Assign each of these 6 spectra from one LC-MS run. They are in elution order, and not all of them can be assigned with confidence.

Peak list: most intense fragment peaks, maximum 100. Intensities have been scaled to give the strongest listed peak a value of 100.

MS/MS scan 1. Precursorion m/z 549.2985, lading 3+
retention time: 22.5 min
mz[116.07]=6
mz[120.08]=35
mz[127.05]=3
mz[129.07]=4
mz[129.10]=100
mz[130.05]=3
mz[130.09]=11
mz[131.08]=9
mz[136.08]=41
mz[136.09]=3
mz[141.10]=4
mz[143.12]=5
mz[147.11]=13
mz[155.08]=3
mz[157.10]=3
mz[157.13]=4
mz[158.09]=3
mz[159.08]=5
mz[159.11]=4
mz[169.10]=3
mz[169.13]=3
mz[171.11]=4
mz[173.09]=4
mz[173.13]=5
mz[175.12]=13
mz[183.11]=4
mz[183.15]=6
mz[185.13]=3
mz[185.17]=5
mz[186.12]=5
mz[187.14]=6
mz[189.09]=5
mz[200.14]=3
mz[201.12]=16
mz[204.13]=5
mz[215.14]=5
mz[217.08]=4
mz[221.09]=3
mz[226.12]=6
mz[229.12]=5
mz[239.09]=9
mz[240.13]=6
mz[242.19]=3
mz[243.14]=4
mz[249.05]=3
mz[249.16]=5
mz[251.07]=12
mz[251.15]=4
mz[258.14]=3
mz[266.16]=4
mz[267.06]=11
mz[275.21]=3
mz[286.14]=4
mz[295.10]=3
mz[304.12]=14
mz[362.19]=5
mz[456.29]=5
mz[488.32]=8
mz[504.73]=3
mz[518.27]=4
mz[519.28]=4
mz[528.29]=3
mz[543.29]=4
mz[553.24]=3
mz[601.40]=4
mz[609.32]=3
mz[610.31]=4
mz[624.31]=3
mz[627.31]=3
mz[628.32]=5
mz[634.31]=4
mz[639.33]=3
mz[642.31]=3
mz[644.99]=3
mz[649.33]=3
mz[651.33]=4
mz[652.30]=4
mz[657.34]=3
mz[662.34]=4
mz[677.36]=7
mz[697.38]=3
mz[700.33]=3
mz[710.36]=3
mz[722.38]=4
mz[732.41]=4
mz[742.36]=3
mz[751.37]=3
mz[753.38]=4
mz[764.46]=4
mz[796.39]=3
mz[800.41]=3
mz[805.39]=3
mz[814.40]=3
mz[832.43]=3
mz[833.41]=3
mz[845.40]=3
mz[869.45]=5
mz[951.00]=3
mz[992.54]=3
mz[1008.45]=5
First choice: DGHDKVVEYLVNKK at M+2 [98%]
Mods: none | Monoisotopic mass: 1642.8679 Da
Assigned peaks: 147.11 -> y1; 275.21 -> y2; 488.32 -> y4; 601.40 -> y5; 764.46 -> y6; 553.24 -> b5; 652.30 -> b6; 751.37 -> b7; 628.32 -> b11(2+); 129.10 -> y1-H2O; 130.09 -> y1-NH3; 624.31 -> a6; 136.08 -> imm. Y

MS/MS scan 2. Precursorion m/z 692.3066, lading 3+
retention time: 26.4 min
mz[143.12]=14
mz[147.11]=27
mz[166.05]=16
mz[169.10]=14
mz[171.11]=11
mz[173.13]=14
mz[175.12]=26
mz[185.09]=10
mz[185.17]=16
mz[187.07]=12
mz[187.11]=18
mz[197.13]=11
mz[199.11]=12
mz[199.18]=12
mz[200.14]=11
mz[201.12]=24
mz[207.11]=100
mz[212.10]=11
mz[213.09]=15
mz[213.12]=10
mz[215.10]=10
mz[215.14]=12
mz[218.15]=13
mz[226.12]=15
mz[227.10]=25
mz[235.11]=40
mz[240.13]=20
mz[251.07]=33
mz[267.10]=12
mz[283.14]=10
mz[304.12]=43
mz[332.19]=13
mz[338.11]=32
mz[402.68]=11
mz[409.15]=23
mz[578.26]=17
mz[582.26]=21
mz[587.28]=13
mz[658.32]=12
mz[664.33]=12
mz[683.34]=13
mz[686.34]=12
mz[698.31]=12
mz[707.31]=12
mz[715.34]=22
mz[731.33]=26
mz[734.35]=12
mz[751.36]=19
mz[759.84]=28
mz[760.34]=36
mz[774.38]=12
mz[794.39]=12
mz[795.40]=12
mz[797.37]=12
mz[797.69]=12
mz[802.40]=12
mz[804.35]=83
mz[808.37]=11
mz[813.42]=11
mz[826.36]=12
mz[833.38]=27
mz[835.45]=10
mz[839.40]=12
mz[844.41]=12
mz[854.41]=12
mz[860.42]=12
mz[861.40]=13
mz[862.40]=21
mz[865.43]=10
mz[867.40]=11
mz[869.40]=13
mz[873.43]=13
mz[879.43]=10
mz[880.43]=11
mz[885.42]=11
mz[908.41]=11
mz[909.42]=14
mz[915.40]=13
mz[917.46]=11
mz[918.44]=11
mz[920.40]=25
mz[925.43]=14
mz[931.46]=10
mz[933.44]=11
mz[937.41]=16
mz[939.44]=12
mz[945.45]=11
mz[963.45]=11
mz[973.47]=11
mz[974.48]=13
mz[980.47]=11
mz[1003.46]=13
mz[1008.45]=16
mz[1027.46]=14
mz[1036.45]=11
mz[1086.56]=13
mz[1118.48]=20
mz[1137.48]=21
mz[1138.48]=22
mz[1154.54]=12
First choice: SFCAFGAGSKDAQPEMDNAK at M+1 [90%]
Protein: Tubulin polymerization-promoting protein family member 3 (pdam_00015418, A0A3M6TDR5) | Location: 12-31
Assigned peaks: 147.11 -> y1; 218.15 -> y2; 332.19 -> y3; 578.26 -> y5; 707.31 -> y6; 804.35 -> y7; 402.68 -> y7(2+); 1003.46 -> y9; 1118.48 -> y10; 731.33 -> y14(2+); 759.84 -> y15(2+); 833.38 -> y16(2+); 920.40 -> y18(2+); 235.11 -> b2; 338.11 -> b3; 409.15 -> b4; 200.14 -> y2-H2O; 201.12 -> y2-NH3; 915.40 -> y8-NH3; 207.11 -> a2; 760.34 -> y15(2+) M+1

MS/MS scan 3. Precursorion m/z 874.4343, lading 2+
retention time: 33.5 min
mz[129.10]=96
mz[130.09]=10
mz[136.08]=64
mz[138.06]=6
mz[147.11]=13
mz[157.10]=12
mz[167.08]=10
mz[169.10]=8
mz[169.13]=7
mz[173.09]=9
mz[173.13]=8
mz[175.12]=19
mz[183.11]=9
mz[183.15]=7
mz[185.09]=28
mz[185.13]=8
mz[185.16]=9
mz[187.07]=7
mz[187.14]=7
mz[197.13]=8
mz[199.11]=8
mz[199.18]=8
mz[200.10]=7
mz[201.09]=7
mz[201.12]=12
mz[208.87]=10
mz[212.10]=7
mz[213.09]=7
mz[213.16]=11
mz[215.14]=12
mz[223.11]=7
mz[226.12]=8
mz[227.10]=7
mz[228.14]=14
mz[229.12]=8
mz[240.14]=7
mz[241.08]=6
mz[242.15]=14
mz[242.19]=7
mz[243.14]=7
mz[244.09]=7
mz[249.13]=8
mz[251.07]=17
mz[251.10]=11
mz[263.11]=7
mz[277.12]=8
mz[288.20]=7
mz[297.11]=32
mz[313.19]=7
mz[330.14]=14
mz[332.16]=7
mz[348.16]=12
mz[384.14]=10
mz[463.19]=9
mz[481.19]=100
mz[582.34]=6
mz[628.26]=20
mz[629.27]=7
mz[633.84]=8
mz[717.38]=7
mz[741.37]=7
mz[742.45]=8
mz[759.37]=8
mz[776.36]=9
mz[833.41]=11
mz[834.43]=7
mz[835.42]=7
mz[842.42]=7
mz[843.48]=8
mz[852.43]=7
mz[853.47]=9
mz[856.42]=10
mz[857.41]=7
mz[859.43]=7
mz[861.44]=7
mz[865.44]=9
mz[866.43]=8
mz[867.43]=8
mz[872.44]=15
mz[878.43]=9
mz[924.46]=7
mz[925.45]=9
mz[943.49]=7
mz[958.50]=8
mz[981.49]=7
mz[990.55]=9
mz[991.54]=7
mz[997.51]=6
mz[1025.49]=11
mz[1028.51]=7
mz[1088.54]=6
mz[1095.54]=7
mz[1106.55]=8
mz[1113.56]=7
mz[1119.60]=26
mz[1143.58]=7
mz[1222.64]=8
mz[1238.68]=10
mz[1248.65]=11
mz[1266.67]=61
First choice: KLTGKDVTFEFPSYD at M+1 [99%]
Mods: none | Monoisotopic mass: 1745.8512 Da
Assigned peaks: 297.11 -> y2; 384.14 -> y3; 481.19 -> y4; 628.26 -> y5; 242.19 -> b2; 742.45 -> b7; 843.48 -> b8; 990.55 -> b9; 1119.60 -> b10; 1266.67 -> b11; 633.84 -> b11(2+); 463.19 -> y4-H2O; 1248.65 -> b11-H2O; 717.38 -> b13-NH3(2+); 1238.68 -> a11; 330.14 -> int PSY-H2O; 332.16 -> int FPS; 348.16 -> int PSY; 136.08 -> imm. Y

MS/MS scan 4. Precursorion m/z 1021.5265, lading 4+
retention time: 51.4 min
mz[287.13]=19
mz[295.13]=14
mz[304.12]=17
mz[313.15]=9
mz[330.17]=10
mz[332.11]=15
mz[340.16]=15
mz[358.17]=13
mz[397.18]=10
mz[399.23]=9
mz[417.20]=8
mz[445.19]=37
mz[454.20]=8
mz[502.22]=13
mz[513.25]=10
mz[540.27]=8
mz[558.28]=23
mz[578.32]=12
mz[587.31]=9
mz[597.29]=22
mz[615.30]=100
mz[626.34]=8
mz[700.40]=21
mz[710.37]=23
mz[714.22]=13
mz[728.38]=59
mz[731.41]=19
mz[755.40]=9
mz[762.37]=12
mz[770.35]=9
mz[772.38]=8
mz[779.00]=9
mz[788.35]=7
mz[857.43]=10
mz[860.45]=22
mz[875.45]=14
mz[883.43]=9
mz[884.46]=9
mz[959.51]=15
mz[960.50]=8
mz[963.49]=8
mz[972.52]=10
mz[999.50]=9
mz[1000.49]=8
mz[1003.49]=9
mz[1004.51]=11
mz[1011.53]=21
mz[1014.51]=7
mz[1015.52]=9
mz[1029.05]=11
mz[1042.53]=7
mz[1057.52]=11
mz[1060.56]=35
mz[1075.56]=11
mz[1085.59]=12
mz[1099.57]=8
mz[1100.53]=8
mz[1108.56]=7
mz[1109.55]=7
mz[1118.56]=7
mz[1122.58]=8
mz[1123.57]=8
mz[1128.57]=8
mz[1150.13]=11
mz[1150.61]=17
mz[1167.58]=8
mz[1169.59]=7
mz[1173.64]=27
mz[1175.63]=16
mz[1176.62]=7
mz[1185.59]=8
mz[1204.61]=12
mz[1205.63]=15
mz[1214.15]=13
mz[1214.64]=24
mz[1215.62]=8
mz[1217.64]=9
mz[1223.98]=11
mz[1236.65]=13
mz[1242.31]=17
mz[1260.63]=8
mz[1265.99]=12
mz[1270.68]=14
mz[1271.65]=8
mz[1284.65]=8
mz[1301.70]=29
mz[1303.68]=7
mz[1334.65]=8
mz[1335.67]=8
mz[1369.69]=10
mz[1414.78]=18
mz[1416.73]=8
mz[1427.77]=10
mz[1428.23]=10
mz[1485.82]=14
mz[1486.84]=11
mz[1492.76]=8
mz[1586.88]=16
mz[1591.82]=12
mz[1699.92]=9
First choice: TGGAAGGSSAAIAQKDAQ[+0.9840]IQELNNELTALQLTVEGLEKER [60%]; alternatively TGGAAGGSSAAIAQKDAQIQELNNELTALQLTVEGLEKER at M+1 [15%]; alternatively TGGAAGGSSAAIAQKDAQIQ[+0.9840]ELNNELTALQLTVEGLEKER [10%]; alternatively TGGAAGGSSAAIAQ[+0.9840]KDAQIQELNNELTALQLTVEGLEKER [5%]
Assigned peaks, taking the likeliest candidate: 731.41 -> y6; 860.45 -> y7; 959.51 -> y8; 1060.56 -> y9; 1173.64 -> y10; 1301.70 -> y11; 1414.78 -> y12; 1485.82 -> y13; 1586.88 -> y14; 1029.05 -> y18(2+); 1085.59 -> y19(2+); 1150.13 -> y20(2+); 1214.15 -> y21(2+); 1270.68 -> y22(2+); 1428.23 -> y25(2+); 1591.82 -> y28(2+); 1175.63 -> y32(3+); 1204.61 -> y33(3+); 287.13 -> b4; 358.17 -> b5; 788.35 -> b11; 1100.53 -> b14; 772.38 -> b18(2+); 1260.63 -> b38(3+); 1303.68 -> b39(3+); 1042.53 -> y9-H2O; 578.32 -> y10-H2O(2+); 1205.63 -> y21-NH3(2+); 340.16 -> b5-H2O; 397.18 -> b6-H2O; 454.20 -> b7-H2O; 770.35 -> b11-H2O; 883.43 -> b12-H2O; 330.17 -> a5; 399.23 -> int VEGL

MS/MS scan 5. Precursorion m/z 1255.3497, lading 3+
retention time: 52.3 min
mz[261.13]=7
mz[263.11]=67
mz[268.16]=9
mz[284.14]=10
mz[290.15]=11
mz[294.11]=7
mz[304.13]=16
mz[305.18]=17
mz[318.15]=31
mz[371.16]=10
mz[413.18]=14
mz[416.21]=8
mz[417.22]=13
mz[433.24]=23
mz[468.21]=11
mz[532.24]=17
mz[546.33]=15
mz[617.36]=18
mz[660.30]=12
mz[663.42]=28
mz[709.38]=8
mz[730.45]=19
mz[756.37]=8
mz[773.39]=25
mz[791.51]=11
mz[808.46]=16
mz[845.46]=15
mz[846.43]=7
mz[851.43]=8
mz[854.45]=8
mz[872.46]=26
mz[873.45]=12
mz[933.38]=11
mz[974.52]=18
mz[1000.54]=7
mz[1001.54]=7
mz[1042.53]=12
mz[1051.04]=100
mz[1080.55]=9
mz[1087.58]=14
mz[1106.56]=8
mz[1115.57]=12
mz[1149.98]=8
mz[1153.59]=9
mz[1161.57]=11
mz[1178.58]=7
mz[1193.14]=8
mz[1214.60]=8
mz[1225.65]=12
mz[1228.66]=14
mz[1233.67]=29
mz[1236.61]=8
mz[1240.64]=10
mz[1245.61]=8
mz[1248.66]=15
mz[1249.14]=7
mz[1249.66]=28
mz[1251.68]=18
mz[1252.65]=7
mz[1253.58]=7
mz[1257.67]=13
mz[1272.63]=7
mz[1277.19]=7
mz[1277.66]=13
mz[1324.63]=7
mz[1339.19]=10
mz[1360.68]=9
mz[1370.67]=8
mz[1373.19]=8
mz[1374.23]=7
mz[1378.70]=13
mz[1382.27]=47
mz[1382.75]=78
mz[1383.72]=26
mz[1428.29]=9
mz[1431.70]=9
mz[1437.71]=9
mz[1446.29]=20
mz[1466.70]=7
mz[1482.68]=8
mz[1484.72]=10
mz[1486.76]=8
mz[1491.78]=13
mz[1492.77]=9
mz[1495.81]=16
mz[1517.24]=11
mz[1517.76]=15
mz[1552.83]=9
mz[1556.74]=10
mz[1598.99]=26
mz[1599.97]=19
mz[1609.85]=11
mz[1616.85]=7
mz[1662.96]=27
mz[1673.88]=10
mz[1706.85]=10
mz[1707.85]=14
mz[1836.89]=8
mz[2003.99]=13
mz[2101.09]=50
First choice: M[+15.9949]GLVDQLVKPLGPGLKPPAENTLQYLEDIAIQSAK at M+1 [90%]
Mods: oxidation on M1 | Monoisotopic mass: 3762.0277 Da
Assigned peaks: 305.18 -> y3; 433.24 -> y4; 546.33 -> y5; 617.36 -> y6; 730.45 -> y7; 845.46 -> y8; 974.52 -> y9; 1087.58 -> y10; 1378.70 -> y12; 1491.78 -> y13; 2003.99 -> y18; 2101.09 -> y19; 1051.04 -> y19(2+); 1248.66 -> y23(2+); 1277.19 -> y24(2+); 1382.27 -> y26(2+); 1446.29 -> y27(2+); 1495.81 -> y28(2+); 318.15 -> b3; 417.22 -> b4; 532.24 -> b5; 660.30 -> b6; 773.39 -> b7; 872.46 -> b8; 1000.54 -> b9; 1662.96 -> b16; 416.21 -> y4-NH3; 1042.53 -> y19-NH3(2+); 1106.56 -> y20-NH3(2+); 709.38 -> b7-CH4SO; 756.37 -> b7-NH3; 854.45 -> b8-H2O; 290.15 -> a3; 268.16 -> int PLG; 1001.54 -> b9 M+1

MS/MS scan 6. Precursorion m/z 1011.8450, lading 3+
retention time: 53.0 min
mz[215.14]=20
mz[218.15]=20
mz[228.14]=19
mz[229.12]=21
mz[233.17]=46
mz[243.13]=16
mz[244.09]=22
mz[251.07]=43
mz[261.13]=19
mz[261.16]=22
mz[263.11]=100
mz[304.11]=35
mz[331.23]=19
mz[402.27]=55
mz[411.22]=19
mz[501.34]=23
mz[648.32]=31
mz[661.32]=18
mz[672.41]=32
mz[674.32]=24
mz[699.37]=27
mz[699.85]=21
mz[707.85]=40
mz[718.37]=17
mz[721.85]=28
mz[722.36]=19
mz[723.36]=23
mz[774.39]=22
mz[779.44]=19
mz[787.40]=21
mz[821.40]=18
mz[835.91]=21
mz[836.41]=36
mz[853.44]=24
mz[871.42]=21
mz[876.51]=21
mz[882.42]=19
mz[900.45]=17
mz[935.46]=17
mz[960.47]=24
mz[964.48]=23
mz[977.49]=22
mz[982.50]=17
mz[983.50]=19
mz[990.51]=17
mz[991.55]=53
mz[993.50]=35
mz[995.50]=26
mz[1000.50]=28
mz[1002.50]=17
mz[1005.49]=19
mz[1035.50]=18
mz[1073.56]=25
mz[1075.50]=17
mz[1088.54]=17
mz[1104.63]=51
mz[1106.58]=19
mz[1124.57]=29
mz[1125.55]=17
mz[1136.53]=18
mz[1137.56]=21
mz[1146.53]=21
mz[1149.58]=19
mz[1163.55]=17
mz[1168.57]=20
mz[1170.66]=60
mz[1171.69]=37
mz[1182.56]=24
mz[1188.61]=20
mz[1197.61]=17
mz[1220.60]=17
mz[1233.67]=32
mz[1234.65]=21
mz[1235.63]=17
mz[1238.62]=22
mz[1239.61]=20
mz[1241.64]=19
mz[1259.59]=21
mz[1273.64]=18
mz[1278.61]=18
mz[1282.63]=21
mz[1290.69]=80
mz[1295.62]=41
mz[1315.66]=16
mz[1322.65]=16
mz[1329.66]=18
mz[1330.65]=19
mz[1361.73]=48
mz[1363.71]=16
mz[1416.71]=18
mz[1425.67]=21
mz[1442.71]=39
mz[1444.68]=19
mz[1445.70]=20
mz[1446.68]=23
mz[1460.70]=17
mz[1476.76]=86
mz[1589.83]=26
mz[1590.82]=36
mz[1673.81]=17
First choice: IFKKFDTDENGFIDAGELDDFLVALAK at M+2 [99%]
Mods: none | Monoisotopic mass: 3030.5226 Da
Assigned peaks: 218.15 -> y2; 331.23 -> y3; 402.27 -> y4; 501.34 -> y5; 876.51 -> y8; 991.55 -> y9; 1104.63 -> y10; 1233.67 -> y11; 1290.69 -> y12; 1361.73 -> y13; 1476.76 -> y14; 1589.83 -> y15; 261.16 -> b2; 779.44 -> b6; 995.50 -> b8; 1124.57 -> b9; 1238.62 -> b10; 1295.62 -> b11; 648.32 -> b11(2+); 1442.71 -> b12; 721.85 -> b12(2+); 835.91 -> b14(2+); 871.42 -> b15(2+); 1273.64 -> y12-NH3; 1220.60 -> b10-H2O; 1278.61 -> b11-NH3; 1425.67 -> b12-NH3; 233.17 -> a2; 1005.49 -> parent-NH3(3+); 244.09 -> int DAG; 836.41 -> b14(2+) M+1; 1590.82 -> y15 M+1

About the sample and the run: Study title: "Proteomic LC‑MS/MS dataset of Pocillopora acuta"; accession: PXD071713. The sample was taken from Pocillopora acuta. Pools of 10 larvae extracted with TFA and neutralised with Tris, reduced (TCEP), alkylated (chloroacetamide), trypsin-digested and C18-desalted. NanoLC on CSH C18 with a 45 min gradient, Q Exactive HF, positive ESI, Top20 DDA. Sample details: material: whole larvae (pool of 10); time: planula larva. The protease used was trypsin. For these measurements the instrument was Q Exactive HF and fragmentation was done by HCD.